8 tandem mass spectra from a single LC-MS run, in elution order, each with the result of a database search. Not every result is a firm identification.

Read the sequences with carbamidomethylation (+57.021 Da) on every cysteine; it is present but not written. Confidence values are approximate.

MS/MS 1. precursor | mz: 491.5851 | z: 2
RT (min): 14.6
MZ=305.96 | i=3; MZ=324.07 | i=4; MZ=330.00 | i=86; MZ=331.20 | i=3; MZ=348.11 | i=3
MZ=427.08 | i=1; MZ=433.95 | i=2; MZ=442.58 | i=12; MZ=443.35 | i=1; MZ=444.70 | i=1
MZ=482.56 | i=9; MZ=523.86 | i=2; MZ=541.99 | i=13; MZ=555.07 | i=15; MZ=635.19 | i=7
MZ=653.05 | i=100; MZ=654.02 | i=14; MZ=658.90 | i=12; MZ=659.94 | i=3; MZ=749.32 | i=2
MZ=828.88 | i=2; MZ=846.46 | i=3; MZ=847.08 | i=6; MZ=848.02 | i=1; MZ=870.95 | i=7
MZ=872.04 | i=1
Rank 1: unassigned

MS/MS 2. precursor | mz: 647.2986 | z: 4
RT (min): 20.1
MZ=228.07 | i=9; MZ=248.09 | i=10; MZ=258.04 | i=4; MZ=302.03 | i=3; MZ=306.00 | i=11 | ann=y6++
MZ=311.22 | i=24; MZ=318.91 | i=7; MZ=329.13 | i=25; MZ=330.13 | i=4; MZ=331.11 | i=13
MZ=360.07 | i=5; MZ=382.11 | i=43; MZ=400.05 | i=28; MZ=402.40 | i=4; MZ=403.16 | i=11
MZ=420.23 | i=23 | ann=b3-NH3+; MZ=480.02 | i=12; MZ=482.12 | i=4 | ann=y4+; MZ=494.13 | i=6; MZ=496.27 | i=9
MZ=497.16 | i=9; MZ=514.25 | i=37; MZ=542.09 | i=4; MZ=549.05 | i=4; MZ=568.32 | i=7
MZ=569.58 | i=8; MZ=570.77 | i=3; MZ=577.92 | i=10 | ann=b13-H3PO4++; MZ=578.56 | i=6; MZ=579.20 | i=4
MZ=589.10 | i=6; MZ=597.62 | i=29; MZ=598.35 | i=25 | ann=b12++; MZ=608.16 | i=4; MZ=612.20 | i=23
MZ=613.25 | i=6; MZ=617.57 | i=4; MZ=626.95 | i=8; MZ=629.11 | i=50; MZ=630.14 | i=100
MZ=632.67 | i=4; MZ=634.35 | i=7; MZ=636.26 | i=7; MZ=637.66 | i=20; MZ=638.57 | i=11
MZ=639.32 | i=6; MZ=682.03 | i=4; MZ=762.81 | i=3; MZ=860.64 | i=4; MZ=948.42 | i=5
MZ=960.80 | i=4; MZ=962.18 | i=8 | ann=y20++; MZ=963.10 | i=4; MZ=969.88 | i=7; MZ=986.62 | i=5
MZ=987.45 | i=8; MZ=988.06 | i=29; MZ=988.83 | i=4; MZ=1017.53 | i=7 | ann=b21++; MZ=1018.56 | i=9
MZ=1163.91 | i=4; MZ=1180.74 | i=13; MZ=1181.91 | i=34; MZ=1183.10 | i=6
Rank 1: RIS[Phospho]IGGGSCGIGGGYGSRFGGAYGSR - unlikely; RISIGGGS[Phospho]CGIGGGYGSRFGGAYGSR - unlikely; AVGGDS[Phospho]LNGHPVPGCASNPVACELK - unlikely

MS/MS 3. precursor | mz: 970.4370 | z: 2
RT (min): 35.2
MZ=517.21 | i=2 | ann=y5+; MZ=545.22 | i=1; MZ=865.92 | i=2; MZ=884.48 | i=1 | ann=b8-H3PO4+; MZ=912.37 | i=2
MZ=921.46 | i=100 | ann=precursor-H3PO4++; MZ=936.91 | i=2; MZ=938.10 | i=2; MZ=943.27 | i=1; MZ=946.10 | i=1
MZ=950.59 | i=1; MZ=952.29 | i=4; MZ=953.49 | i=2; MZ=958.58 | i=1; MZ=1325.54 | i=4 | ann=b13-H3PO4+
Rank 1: [Acetyl]-S[Phospho]EREVSTAPAGTDMPAAK - unlikely; [Acetyl]-SEREVS[Phospho]TAPAGTDMPAAK - unlikely; [Acetyl]-SEREVST[Phospho]APAGTDMPAAK - unlikely
The site of the modification is ambiguous.

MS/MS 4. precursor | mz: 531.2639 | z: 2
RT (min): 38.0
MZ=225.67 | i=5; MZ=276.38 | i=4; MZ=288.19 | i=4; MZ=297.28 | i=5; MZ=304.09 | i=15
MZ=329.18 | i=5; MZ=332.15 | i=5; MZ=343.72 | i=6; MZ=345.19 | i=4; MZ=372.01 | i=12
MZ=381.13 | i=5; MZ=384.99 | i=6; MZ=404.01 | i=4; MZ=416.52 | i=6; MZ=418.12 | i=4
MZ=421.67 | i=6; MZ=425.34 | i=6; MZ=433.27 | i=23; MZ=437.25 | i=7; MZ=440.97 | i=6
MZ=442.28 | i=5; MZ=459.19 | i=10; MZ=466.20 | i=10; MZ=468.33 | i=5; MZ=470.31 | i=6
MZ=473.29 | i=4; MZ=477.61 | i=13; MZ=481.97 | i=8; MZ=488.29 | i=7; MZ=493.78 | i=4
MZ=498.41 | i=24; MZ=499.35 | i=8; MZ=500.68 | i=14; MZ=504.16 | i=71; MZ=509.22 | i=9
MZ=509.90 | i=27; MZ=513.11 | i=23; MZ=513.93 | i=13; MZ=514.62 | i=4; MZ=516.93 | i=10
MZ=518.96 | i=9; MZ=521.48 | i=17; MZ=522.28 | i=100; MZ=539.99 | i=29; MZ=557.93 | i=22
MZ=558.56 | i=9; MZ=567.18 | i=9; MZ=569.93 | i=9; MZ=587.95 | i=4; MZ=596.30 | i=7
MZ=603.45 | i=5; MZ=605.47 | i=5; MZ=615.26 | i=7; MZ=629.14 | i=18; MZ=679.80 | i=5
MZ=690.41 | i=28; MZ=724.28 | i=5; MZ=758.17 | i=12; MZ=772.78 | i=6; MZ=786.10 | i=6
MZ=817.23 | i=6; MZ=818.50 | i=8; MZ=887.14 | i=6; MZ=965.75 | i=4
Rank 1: no peptide assigned

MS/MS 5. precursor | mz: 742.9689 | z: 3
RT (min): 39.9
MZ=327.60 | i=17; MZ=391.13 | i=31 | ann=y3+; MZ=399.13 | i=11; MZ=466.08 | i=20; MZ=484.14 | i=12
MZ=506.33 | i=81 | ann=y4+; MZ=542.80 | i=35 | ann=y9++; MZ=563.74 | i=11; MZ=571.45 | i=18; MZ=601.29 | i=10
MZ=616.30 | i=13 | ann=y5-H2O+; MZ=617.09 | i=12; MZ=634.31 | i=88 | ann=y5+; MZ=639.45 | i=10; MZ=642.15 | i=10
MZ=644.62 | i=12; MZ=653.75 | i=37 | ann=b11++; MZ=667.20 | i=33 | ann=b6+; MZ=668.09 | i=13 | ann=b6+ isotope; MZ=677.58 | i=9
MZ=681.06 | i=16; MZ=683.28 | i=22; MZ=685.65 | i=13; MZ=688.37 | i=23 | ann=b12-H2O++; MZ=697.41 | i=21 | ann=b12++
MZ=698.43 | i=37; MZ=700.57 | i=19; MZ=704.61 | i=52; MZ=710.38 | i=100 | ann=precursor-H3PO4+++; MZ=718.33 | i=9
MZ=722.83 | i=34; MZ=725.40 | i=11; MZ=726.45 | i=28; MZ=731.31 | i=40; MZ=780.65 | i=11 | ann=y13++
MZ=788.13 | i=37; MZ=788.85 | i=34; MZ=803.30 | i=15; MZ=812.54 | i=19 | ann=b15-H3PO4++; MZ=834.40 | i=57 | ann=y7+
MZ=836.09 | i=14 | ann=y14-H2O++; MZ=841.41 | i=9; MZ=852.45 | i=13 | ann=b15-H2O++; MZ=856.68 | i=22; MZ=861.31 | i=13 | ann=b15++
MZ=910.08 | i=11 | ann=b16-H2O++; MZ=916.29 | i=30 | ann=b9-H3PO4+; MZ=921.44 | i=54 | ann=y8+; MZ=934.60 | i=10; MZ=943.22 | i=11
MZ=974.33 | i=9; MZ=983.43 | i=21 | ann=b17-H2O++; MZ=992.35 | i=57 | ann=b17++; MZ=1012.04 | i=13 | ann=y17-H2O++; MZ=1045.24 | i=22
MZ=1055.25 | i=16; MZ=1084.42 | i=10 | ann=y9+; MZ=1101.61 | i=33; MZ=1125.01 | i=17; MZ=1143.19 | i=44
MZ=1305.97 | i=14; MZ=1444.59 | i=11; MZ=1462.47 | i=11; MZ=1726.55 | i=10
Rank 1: SVAS[Phospho]NQSEMEYSSLQDM[Oxidation]PK - possible; S[Phospho]VASNQSEMEYSSLQDM[Oxidation]PK - unlikely; SVASNQS[Phospho]EMEYSSLQDM[Oxidation]PK - unlikely
The site of the modification is ambiguous.

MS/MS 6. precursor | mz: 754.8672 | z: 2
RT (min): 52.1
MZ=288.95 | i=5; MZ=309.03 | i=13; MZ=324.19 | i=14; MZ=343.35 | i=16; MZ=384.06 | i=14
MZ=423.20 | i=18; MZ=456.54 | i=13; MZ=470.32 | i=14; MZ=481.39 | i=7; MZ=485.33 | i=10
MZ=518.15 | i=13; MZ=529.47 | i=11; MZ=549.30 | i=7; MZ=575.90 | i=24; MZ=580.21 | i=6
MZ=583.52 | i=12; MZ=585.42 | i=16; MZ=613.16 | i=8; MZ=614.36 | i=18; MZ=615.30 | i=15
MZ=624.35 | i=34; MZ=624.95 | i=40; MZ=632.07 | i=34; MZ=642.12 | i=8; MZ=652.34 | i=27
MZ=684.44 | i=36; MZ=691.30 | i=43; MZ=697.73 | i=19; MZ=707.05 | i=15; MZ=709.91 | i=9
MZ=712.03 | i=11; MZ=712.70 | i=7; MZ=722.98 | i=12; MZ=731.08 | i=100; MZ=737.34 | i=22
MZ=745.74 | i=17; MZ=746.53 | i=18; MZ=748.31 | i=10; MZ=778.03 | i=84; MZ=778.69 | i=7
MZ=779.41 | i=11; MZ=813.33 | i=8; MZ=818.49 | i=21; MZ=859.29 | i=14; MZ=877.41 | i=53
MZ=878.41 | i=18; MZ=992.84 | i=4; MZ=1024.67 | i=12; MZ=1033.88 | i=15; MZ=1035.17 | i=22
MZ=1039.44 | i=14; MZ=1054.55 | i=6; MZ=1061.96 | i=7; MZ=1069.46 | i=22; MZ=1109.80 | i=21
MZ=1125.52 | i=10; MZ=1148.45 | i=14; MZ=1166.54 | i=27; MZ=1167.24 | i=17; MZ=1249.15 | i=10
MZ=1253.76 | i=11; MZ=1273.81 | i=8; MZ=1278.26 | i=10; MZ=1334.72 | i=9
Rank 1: unknown

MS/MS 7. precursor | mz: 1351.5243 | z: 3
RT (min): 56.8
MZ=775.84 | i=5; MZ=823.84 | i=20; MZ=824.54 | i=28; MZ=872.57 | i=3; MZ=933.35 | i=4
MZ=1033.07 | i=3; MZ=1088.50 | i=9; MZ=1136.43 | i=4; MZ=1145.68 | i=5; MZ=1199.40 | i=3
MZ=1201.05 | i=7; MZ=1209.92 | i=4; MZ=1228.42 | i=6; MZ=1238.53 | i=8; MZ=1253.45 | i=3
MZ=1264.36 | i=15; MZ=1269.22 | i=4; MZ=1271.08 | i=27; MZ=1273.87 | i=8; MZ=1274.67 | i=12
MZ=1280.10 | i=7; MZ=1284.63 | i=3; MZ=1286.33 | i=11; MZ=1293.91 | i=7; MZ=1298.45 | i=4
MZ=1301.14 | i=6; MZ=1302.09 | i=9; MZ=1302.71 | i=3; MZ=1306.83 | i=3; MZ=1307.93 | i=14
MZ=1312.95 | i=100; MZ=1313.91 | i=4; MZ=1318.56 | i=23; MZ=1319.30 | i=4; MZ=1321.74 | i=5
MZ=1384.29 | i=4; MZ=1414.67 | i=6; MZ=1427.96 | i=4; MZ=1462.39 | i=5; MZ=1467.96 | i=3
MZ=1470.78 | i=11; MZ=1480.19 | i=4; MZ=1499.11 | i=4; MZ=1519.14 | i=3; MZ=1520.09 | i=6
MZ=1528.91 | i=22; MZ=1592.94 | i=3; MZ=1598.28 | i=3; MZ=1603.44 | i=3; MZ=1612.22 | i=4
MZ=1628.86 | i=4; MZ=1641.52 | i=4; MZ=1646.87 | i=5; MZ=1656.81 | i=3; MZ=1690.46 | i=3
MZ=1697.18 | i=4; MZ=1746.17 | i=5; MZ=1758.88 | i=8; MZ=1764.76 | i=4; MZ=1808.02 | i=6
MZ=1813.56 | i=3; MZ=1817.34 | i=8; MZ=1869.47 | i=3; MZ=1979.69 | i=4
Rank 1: no reliable match

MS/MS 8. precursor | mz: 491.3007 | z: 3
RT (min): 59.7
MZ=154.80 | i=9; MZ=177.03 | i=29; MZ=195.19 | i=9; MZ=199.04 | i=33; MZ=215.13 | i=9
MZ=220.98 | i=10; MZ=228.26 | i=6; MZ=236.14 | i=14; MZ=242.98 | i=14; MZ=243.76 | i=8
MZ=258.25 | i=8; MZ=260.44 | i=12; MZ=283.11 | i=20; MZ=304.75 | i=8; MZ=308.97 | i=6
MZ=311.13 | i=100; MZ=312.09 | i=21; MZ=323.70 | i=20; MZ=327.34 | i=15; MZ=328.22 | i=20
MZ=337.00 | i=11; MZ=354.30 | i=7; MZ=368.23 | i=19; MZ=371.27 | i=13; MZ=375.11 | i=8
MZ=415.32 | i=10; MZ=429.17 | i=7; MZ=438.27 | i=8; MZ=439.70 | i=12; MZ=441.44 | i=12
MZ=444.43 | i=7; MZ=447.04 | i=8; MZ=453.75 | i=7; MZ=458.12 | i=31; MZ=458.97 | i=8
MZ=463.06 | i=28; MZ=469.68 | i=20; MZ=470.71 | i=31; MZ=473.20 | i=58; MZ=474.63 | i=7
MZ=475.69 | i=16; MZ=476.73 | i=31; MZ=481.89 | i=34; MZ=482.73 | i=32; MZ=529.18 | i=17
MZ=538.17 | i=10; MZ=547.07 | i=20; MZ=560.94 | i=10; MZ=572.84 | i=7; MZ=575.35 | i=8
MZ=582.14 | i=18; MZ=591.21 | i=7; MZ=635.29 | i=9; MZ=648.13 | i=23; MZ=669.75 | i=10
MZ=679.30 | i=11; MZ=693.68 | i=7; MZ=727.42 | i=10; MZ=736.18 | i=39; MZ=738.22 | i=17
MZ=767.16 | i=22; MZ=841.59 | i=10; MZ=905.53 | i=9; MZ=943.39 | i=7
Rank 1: unassigned

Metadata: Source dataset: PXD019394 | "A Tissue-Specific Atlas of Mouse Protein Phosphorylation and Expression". Sampled organism(s): Mus musculus. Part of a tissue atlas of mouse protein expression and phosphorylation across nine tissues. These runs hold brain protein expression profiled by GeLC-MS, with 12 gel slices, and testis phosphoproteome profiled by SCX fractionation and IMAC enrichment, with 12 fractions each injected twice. Recorded for this sample: run type: fraction series; material: testis; extract: phosphopeptides, SCX-IMAC enrichment; fraction: 3. Peptides were generated by digestion with trypsin. MS instrument: LTQ Orbitrap | fragmentation: CID. Fragment m/z values are accurate only to about 0.5.